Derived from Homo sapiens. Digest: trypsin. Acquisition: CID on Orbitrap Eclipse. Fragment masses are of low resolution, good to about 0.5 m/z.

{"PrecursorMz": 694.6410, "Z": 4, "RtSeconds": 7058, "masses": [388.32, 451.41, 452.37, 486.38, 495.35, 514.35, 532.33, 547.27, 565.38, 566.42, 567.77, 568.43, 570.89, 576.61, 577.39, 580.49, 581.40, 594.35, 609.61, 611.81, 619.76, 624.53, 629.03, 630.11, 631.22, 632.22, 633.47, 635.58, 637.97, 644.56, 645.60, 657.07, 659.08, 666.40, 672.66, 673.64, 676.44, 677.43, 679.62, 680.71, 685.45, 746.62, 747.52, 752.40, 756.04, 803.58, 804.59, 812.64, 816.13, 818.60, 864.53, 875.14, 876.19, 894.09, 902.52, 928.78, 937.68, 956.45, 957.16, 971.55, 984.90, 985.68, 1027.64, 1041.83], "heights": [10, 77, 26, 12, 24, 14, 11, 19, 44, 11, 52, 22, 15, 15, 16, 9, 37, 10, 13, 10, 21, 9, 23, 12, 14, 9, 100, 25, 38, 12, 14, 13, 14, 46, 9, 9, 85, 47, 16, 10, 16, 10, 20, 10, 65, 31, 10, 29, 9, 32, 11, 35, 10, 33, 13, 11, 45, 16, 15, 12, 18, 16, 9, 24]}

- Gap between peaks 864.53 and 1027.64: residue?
  Difference 163.11, in line with tyrosine (Y) (residue mass 163.06).

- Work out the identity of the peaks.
  y1+ 451.41, y1+ isotope 452.37, b2-H2O+ or y6++ 514.35, b2+ 532.33, y2+ 565.38, y2+ isotope 566.42, b9++ 633.47, y8++ 635.58, b4+ 746.62, y10++ 756.04, b5+ 803.58, b5+ isotope 804.59, y11++ 812.64, b12++ 818.60, y5+ 864.53, b13++ 875.14, y12++ 894.09, b6+ 902.52, y13++ 937.68, y6+ 1027.64, b16++ 1041.83

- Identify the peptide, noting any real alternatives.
  [TMTpro]-QVVDGVSYLLQEIYGIENK[TMTpro] [0.99]

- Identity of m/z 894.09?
  The peak at m/z 894.09 is y12++: the last 12 residues (YLLQEIYGIENK), charge 2+.

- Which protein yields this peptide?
  E3 ubiquitin ligase RNF157 (RNF157, Q96PX1), residues 239 to 257.